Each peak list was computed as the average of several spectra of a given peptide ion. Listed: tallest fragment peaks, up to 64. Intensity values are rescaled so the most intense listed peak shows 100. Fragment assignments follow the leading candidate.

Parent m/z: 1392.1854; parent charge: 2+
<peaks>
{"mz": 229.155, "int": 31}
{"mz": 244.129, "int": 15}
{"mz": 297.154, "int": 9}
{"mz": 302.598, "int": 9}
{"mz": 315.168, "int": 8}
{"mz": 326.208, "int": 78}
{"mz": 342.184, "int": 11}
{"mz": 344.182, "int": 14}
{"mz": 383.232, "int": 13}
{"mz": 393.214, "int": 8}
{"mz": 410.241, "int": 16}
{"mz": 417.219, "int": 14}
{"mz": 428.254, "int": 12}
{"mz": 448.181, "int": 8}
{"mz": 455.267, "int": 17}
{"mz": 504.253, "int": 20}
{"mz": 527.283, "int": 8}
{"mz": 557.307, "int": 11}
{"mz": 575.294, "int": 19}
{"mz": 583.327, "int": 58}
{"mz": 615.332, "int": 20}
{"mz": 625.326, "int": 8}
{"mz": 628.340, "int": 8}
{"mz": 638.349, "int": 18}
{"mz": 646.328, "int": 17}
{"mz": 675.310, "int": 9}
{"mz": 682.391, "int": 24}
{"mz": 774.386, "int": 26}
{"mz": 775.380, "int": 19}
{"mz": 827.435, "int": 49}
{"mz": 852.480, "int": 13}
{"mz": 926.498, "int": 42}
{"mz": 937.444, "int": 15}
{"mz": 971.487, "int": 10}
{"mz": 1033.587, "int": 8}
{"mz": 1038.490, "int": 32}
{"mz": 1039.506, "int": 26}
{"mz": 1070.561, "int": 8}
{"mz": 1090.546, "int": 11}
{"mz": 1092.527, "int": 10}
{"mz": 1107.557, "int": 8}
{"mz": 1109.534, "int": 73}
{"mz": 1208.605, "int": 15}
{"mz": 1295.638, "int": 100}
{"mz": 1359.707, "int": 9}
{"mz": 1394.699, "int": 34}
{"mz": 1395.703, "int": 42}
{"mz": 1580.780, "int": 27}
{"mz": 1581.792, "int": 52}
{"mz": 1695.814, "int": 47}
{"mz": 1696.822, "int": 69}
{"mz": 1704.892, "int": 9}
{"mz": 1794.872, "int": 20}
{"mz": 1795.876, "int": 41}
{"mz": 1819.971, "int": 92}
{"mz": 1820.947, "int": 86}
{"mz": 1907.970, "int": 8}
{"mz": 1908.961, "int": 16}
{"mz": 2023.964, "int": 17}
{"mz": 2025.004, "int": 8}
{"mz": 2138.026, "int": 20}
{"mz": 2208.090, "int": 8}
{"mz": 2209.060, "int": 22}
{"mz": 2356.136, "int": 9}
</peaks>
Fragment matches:
y(5) 417.219
y(6) +S 504.253
y(7) +A 575.294
y(8) +A 646.328
y(9) +Q 774.386
y(10) +Y 937.444
y(11) +T 1038.490
y(12) +A 1109.534
y(13) +V 1208.605
y(14) +S 1295.638
y(15) +V 1394.699
y(16) +W 1580.780
y(17) +D 1695.814
y(18) +V 1794.872
y(19) +L 1907.970
y(23) 2356.136
b(4) 315.168
b(5) +L 428.254
b(20) 2138.026
b(21) +A 2209.060
y(4)-H2O 342.184
y(12)-NH3 1092.527
b(4)-H2O 297.154
b(5)-H2O 410.241
b(6)-H2O 557.307
b(7)-H2O 628.340
b(10)-H2O 971.487
b(11)-H2O 1070.561
y(9) 13C 775.380
y(11) 13C 1039.506
y(15) 13C 1395.703
y(17) 13C 1696.822
y(18) 13C 1795.876
y(19) 13C 1908.961
Best hit: SLGGLFAN(deam)DLVDWVSVATYQAASGGGAR
How sure: almost certain, 99%
Molecular formula: C123H187N33O41; Calculated monoisotopic mass: 2782.3562 Da; Explained intensity: 53%; Bond coverage: 17 of 27; Order not shown by the fragments: S1-G4, F6-D9, G24-R28

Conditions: Material from Escherichia coli was analysed. Precursors were fragmented using HCD.